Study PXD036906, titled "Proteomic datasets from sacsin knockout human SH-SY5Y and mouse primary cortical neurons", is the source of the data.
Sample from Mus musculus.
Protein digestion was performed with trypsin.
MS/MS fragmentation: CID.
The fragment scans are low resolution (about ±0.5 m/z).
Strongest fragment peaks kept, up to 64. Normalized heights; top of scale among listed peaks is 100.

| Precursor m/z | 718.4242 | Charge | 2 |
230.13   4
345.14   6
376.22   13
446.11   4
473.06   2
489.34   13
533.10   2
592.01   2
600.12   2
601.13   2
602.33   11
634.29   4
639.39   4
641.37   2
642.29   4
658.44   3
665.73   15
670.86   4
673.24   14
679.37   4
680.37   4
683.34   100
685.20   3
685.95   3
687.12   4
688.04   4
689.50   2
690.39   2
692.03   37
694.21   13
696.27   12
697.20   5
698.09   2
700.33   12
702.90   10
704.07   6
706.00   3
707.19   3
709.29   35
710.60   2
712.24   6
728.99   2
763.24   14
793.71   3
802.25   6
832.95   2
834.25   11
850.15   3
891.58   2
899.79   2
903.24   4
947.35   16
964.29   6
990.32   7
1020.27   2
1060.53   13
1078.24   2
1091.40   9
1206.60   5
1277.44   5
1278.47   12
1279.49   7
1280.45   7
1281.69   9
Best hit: [TMT6plex]-DTSTEALLK[TMT6plex] (confidence 0.99)
Formula: C57[13C]8H112N12[15N]2O21
Theoretical neutral mass: 1434.8336 Da
Precursor error: +0.2 ppm
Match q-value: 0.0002
Protein: Transcriptional repressor p66 alpha (Gatad2a, Q8CHY6)
Taxon: Mus musculus
Neutral mass: 1434.834 Da
Labelled peaks: 376.22 -> y1+ | 489.34 -> y2+ | 602.33 -> y3+ | 673.24 -> y4+ | 1091.40 -> y8+ | 345.14 -> b1+ | 446.11 -> b2+ | 533.10 -> b3+ | 634.29 -> b4+ | 763.24 -> b5+ | 834.25 -> b6+ | 947.35 -> b7+ | 1060.53 -> b8+ | 709.29 -> parent-H2O++